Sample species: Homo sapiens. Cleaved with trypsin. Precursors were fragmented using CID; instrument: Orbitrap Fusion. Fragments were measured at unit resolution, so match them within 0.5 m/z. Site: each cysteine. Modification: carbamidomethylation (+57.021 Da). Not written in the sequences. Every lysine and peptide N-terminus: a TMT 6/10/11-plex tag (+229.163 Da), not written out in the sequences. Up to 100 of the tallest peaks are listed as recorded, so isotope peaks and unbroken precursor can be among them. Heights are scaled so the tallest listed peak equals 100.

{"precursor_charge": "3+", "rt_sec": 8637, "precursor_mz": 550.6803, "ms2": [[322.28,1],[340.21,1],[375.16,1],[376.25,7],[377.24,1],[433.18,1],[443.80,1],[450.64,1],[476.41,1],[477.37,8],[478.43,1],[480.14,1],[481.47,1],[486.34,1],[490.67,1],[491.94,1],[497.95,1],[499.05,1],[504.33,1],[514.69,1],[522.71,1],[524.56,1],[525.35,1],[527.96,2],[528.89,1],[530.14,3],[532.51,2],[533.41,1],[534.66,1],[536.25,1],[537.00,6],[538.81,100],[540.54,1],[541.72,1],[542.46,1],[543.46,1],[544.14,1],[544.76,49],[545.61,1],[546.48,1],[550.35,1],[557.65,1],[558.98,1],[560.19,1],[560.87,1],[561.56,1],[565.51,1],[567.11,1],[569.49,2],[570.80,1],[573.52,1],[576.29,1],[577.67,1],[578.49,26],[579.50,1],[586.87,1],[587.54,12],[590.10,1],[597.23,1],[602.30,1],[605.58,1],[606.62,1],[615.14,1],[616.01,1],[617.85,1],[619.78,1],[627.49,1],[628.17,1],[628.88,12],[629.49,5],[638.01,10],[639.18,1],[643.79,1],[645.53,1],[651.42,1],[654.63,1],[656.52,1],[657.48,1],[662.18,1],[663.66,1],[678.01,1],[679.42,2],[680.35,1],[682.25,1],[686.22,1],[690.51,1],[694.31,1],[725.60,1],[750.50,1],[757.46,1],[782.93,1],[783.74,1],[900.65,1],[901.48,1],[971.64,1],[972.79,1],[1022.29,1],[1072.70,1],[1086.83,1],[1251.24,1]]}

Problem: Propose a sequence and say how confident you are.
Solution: IILSPFATTTK
Match confidence: very strong, 99%

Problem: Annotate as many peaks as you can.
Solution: 477.37 is y2; 478.43 is y2 M+1; 537.00 is b8(2+); 544.76 is parent-H2O(3+); 578.49 is y3; 579.50 is y3 M+1; 587.54 is b9(2+); 628.88 is b10-H2O(2+); 638.01 is b10(2+); 679.42 is y4; 680.35 is y4 M+1

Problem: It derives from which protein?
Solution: SH3 domain-binding protein 4 (SH3BP4, Q9P0V3), residues 634 to 644.

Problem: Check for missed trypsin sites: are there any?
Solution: The peptide contains none.